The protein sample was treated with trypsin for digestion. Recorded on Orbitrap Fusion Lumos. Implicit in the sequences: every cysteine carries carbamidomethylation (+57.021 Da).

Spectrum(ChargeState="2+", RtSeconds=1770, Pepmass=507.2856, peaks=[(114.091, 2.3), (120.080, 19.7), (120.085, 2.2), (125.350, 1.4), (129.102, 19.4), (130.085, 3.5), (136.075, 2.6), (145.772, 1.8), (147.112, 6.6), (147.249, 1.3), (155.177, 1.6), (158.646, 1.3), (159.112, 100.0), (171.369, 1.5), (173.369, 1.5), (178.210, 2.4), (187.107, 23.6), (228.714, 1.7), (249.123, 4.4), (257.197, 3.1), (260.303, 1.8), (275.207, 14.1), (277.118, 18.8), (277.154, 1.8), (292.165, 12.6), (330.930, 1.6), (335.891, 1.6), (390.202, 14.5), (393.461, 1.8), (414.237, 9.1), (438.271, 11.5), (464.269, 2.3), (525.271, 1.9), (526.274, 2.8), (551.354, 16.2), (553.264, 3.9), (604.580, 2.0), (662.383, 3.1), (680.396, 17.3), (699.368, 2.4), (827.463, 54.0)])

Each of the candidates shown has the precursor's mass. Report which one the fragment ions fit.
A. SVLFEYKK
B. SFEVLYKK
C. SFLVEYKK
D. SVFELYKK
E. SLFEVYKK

Pick D, SVFELYKK. For the b and y ions, the match counts are 6 for A, 4 for B, 3 for C, 8 for D and 3 for E.

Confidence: confident
Peak labels: 120.08 -> imm(F) | 129.10 -> y1-H2O | 130.09 -> y1-NH3 | 136.08 -> imm(Y) | 147.11 -> y1 | 159.11 -> a2 | 187.11 -> b2 | 249.12 -> int(FE-CO) | 257.20 -> y2-H2O | 275.21 -> y2 | 277.12 -> int(FE) | 277.15 -> int(LY) | 292.17 -> int(YK) | 390.20 -> int(FEL) | 414.24 -> y6²⁺ | 438.27 -> y3 | 551.35 -> y4 | 553.26 -> int(FELY) | 662.38 -> y5-H2O | 680.40 -> y5 | 827.46 -> y6